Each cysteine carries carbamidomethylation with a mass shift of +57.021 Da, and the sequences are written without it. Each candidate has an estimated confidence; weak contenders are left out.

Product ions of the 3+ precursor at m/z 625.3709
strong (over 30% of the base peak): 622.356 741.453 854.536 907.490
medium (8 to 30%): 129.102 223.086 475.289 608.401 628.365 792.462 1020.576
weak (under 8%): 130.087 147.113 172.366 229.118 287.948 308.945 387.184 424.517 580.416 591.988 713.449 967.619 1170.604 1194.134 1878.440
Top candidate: KILSADIILDGIFGTGIK
Confidence: 0.90
Alternatives: -
PTMs: none; Matched intensity: 81%; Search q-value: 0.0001; Protein: NAD(P)H-hydrate epimerase (nnrE, A0A060HGH1); Protein positions: 130-147; Species: Nitrososphaera viennensis; Precursor neutral mass: 1873.091 Da; Order not fixed by the main ion series: K1-D6, G11-I12, G14-I17
Annotation: y_1-H2O+ = 129.10 | y_1-NH3+ = 130.09 | y_1+ = 147.11 | int DI = 229.12 | y_5+ = 475.29 | y_6+ = 622.36 | b_6+ = 628.37 | b_7+ = 741.45 | y_8+ = 792.46 | b_8+ = 854.54 | y_9+ = 907.49 | b_9+ = 967.62 | y_10+ = 1020.58

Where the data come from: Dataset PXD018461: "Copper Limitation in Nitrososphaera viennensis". Taxonomy: Nitrososphaera viennensis EN76. Sample conditions: strain: EN76; material: cells; treatment: copper limitation (TETA chelator); time: 13 days; extract: TRIzol protein extract. The digestion used trypsin. Source instrument: Q Exactive Plus. These are deconvoluted peaks, so an ion of higher charge, the precursor included, can appear at its 1+ m/z.